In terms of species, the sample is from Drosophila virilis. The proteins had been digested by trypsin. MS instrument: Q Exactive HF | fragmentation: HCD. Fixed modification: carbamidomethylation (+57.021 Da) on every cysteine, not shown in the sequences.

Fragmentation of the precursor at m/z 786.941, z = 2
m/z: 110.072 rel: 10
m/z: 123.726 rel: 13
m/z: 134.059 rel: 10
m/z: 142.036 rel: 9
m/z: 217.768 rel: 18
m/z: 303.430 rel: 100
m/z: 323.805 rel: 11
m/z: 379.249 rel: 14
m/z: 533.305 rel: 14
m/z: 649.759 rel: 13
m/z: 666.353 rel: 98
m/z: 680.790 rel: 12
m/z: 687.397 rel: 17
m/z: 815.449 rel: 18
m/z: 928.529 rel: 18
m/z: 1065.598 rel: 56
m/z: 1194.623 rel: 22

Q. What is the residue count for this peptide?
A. Length: 12 residues.

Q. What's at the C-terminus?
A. Arginine (R)

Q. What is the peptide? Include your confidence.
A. KLHEHLQKQQQR
Confidence: very strong, 99%

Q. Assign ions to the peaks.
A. y5 = 687.397, y6 = 815.449, y7 = 928.529, y8 = 1065.598, y8^2+ = 533.305, y9 = 1194.623, y10^2+ = 666.353, b3 = 379.249, immonium H = 110.072

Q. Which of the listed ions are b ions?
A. b3.

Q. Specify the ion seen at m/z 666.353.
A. m/z 666.353 is labelled y10^2+, which refers to the last 10 residues (HEHLQKQQQR), charge 2+.

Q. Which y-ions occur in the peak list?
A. y5, y6, y7, y8, y9 and y10.